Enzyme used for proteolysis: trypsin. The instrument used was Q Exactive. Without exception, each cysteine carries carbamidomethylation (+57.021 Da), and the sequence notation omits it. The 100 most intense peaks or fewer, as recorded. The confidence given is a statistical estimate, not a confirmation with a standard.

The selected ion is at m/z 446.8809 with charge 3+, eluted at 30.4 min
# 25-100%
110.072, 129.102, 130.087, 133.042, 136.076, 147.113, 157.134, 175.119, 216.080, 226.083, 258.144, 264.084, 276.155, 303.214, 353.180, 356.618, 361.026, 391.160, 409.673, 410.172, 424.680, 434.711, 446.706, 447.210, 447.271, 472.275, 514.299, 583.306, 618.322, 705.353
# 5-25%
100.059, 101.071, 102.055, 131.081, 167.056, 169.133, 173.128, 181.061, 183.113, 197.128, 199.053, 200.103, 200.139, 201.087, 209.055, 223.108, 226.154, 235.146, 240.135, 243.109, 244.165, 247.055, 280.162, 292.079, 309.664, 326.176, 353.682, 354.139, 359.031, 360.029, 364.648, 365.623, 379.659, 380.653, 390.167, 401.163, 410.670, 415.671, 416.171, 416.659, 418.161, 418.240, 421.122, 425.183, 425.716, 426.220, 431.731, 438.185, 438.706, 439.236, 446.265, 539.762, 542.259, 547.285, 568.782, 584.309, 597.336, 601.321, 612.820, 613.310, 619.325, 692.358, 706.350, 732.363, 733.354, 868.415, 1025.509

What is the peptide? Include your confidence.
ENQVYSAEDKR
How sure: 0.99

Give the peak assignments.
175.119 -> y1 +R, 303.214 -> y2 +K, 418.240 -> y3 +D, 547.285 -> y4 +E, 618.322 -> y5 +A, 309.664 -> y5(2+), 705.353 -> y6 +S, 353.180 -> y6(2+), 868.415 -> y7 +Y, 434.711 -> y7(2+), 539.762 -> y9-NH3(2+), 226.083 -> b2-H2O, 354.139 -> b3-H2O, 102.055 -> a1, 101.071 -> imm(Q), 136.076 -> imm(Y), 353.682 -> y6(2+)+i, 619.325 -> y5+i, 706.350 -> y6+i
Probably mixed in: CMEPVEK, charge 2, m/z 446.70; its peaks: 147.113 -> y1, 276.155 -> y2, 292.079 -> b2, 421.122 -> b3, 472.275 -> y4, 601.321 -> y5, 732.363 -> y6